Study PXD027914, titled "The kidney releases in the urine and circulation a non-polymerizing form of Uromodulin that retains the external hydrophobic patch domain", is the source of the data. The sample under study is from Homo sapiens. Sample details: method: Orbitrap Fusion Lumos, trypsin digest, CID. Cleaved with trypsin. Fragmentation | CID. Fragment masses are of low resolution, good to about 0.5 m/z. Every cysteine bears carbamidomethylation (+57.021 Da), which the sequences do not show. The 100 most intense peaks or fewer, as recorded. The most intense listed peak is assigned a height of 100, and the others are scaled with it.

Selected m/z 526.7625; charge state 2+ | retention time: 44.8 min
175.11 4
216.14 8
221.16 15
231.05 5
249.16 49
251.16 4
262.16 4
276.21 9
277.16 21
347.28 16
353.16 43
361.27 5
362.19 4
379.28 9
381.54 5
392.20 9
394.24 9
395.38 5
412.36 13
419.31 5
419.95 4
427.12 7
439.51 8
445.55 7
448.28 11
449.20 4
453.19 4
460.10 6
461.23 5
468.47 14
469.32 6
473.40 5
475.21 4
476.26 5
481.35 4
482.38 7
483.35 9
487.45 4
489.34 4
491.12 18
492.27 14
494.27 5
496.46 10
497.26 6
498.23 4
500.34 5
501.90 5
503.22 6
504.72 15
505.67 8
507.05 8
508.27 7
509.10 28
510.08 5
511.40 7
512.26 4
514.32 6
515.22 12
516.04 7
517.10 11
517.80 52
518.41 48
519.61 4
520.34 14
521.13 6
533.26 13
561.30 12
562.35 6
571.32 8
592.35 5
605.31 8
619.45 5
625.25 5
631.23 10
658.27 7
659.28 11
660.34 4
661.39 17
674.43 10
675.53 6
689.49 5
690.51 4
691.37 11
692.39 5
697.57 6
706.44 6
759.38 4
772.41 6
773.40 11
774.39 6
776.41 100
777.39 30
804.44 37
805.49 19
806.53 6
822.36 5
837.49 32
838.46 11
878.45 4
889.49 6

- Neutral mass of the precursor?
  With 1.00728 as the proton mass, (m/z − 1.00728) × 2 = 1051.510 Da.

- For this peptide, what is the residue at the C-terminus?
  Arginine [R].

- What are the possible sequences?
  YLDQWATR (confidence 0.99)

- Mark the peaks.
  [(175.11, "y1+"), (249.16, "a2+"), (276.21, "y2+"), (277.16, "b2+"), (347.28, "y3+"), (392.20, "b3+"), (503.22, "b4-NH3+"), (517.80, "parent-H2O++"), (520.34, "b4+"), (533.26, "y4+"), (661.39, "y5+"), (706.44, "b5+"), (776.41, "y6+"), (878.45, "b7+"), (889.49, "y7+")]

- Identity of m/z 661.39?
  The peak at m/z 661.39 belongs to y5+, i.e. the last 5 residues (QWATR), charge 1+.

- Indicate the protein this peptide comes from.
  Pappalysin-2 (PAPPA2, Q9BXP8), residues 1187 to 1194.

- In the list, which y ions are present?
  y1, y2, y3, y4, y5, y6 and y7.

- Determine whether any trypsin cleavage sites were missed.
  None.